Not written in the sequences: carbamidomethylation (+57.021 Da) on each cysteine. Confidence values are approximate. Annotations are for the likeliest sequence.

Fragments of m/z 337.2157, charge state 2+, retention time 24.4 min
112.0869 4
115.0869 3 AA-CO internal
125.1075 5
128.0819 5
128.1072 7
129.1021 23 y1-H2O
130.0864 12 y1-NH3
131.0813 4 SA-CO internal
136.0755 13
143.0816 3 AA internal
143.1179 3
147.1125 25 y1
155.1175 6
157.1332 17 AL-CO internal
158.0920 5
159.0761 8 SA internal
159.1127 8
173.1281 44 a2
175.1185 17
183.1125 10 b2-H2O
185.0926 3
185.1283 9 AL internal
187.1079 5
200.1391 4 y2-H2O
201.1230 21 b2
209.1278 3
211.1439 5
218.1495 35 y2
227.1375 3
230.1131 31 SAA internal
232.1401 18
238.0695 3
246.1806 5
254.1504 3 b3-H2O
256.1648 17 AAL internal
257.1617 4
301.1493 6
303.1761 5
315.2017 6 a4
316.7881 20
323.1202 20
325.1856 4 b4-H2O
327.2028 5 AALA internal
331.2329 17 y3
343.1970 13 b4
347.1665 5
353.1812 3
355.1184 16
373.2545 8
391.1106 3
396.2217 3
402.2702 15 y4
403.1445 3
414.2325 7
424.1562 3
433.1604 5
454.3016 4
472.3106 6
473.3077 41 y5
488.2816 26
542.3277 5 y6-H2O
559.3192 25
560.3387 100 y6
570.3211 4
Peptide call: LSAALAK, probability 99%
Elemental formula: C30H56N8O9
Theoretical neutral mass: 672.4170 Da
Matched intensity: 62%
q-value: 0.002

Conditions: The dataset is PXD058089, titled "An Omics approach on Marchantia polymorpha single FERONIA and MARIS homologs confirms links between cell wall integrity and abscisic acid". Source species: Marchantia polymorpha. Conditions of this sample: run type: fraction series; material: thallus with rhizoids; pooled conditions: Tak-1, Tak-2, Mpfer-1, Mpmri-1; extract: strong cation exchange fractionation; fraction: SCX fraction 6. The protein sample was treated with trypsin for digestion. For these measurements the instrument was Q Exactive Plus and fragmentation was done by HCD.